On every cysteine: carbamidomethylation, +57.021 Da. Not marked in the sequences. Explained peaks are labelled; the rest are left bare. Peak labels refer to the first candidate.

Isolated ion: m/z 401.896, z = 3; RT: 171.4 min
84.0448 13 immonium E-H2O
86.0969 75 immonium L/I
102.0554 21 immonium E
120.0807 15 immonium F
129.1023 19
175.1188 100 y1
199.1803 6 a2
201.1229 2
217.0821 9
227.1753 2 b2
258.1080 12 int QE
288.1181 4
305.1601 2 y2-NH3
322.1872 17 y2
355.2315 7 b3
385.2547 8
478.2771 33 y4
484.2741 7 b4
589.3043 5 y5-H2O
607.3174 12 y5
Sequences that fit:
#1 IIQELEGVFR | 99%
Chemical formula: C55H90N14O16 | Theoretical neutral mass: 1202.6659 Da | Source protein: Pyruvate dehydrogenase E1 component (aceE, Q88QZ5) | Position in protein: 269-278 | Taxon: Pseudomonas putida | Neutral mass: 1202.666 Da

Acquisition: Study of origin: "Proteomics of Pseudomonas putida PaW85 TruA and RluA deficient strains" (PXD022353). This one is from Pseudomonas putida KT2440. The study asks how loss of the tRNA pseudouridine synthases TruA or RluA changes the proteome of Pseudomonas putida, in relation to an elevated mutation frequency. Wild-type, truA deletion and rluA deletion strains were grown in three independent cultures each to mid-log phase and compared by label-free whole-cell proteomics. Digestion protease: trypsin. Instrument = LTQ Orbitrap XL.